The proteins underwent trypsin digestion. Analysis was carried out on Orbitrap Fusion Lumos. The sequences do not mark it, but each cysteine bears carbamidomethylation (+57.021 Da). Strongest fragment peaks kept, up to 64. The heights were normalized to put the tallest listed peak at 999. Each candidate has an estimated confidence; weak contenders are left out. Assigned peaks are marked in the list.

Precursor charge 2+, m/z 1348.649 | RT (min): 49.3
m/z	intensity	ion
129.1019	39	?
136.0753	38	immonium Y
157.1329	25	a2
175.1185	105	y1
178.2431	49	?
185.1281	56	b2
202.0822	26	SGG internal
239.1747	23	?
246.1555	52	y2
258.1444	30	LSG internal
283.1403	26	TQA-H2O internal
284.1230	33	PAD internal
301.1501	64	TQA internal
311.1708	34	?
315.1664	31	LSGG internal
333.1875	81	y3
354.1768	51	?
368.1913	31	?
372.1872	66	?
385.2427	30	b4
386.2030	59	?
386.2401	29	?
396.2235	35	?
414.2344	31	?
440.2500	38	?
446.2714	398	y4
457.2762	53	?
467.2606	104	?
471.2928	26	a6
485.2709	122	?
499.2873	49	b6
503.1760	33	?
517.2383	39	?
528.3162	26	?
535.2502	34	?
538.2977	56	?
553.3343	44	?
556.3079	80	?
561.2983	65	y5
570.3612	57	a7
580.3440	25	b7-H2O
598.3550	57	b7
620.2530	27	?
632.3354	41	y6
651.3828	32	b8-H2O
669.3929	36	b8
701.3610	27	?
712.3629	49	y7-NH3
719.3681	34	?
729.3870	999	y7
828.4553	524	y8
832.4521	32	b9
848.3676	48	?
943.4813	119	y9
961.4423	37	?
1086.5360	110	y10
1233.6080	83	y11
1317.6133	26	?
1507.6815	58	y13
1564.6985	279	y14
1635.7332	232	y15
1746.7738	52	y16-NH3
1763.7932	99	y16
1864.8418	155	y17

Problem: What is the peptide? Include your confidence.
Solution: LALSGGVAYTQAGCNFE(me)DVPADLSAR
Certainty: probable

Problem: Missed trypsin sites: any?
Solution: None were missed.

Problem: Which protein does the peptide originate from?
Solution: PorT family protein (CTI18_05610, A0A2G8IBC9), residues 74 to 99; number of other genes with the same peptide: 4.

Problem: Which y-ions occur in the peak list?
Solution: y1, y2, y3, y4, y5, y6, y7, y8, y9, y10, y11, y13, y14, y15, y16 and y17.

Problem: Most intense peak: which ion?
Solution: The peak at m/z 729.3870 comes from y7, that is, the last 7 residues (PADLSAR), charge 1+.